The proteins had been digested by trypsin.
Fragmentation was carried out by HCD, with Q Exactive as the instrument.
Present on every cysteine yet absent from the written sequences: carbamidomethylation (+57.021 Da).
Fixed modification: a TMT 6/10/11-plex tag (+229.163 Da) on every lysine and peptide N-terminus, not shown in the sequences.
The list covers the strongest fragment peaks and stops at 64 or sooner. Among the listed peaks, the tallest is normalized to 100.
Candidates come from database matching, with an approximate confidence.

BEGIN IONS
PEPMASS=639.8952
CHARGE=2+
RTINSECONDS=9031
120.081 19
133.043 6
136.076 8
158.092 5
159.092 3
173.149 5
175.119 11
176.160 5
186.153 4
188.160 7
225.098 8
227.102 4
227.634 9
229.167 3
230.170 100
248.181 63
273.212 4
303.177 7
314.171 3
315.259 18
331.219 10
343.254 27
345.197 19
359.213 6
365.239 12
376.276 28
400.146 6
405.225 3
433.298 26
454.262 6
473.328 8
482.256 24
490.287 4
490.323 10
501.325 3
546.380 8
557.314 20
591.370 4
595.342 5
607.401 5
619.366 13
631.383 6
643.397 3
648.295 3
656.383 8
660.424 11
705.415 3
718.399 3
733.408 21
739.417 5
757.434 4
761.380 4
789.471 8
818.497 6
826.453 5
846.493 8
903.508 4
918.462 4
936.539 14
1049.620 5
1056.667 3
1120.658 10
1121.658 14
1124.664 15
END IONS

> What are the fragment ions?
{"immonium F": 120.081, "whole tag": 230.170, "a1": 315.259, "b1": 343.254, "y1": 376.276, "y2": 433.298, "b2": 490.323, "y3": 546.380, "a3": 591.370, "b3": 619.366, "parent-NH3++": 631.383, "y4-NH3": 643.397, "y4": 660.424, "a4": 705.415, "b4": 733.408, "y5": 789.471, "a5": 818.497, "b5": 846.493, "b6": 903.508, "y6": 936.539}

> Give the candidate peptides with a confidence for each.
LFENIGK - 99%

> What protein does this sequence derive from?
Serine/threonine-protein kinase STK11 (STK11, Q15831), residues 263 to 269.